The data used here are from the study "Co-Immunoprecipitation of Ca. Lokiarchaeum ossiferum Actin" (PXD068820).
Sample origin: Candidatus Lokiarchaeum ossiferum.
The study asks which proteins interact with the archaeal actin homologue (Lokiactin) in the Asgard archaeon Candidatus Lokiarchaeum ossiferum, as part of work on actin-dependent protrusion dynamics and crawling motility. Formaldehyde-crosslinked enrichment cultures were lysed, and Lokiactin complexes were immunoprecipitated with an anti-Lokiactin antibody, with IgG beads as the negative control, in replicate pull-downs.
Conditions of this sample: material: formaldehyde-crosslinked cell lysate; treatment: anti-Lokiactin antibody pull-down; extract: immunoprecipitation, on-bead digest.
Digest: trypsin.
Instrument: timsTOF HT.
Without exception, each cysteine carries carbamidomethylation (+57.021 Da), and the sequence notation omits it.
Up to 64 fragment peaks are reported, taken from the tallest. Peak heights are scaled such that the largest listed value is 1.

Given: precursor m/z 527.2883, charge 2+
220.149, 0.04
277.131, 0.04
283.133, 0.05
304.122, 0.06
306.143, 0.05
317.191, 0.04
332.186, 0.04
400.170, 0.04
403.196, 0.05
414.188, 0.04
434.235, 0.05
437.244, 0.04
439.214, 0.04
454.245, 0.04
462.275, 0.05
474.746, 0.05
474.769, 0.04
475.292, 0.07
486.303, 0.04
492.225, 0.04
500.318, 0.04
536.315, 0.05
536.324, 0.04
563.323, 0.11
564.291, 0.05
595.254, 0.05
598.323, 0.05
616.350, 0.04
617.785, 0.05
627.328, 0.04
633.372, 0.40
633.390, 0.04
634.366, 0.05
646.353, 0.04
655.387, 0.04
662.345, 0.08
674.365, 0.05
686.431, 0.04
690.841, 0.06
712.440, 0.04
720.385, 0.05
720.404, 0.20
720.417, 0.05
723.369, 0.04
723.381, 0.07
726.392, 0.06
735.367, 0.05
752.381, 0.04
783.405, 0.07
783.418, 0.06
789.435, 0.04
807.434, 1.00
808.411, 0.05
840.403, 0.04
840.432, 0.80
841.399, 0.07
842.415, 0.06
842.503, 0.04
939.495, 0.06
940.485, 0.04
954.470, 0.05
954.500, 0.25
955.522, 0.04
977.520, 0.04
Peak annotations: 437.24 (y_3 +VYR), 536.32 (y_4 +V), 633.37 (y_5 +P), 317.19 (y_5++), 720.40 (y_6 +S), 807.43 (y_7 +S), 954.50 (y_8 +F), 616.35 (y_5-NH3), 789.44 (y_7-H2O), 403.20 (b_4-H2O)
First choice: VFSSPVVYR, very strong, 99%
Modifications: none; Elemental formula: C50H76N12O13; Monoisotopic mass: 1052.5655 Da; Explained intensity: 38%; Bonds covered: 6 of 8; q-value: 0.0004